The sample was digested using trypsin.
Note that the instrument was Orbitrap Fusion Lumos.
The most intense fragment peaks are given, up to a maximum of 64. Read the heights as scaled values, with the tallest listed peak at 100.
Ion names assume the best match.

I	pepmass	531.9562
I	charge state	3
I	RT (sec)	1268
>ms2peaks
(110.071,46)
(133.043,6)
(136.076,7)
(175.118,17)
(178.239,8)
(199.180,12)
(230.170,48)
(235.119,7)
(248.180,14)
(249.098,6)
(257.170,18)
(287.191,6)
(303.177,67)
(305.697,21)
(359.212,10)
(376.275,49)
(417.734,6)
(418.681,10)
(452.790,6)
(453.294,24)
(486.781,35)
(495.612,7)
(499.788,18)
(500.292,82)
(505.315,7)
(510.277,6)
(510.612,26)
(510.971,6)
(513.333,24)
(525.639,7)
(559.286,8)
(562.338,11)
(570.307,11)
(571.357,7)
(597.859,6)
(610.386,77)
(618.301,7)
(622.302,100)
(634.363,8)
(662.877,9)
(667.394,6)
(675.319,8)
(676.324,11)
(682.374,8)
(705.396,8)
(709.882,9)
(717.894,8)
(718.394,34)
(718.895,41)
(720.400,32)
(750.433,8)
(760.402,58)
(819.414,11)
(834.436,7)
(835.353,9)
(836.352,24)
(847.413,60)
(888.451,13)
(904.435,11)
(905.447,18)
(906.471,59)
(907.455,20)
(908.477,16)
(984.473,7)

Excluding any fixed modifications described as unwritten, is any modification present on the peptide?
Yes, namely a TMT 6/10/11-plex tag on the N-terminus and a TMT 6/10/11-plex tag on K10.

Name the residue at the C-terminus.
Lysine, K.

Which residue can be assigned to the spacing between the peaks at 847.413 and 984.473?
Peak-to-peak difference 137.060; matches histidine (H), residue mass 137.059.

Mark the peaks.
376.275 y1
513.333 y2
257.170 y2++
610.386 y3
305.697 y3++
486.781 y6++
622.302 b4
847.413 b6
984.473 b7
819.414 a6
110.071 Imm-H
136.076 Imm-Y
230.170 tag ion

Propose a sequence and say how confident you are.
[TMT6plex]-YGGDPQHPHK[TMT6plex]
Certainty: almost certain, 98%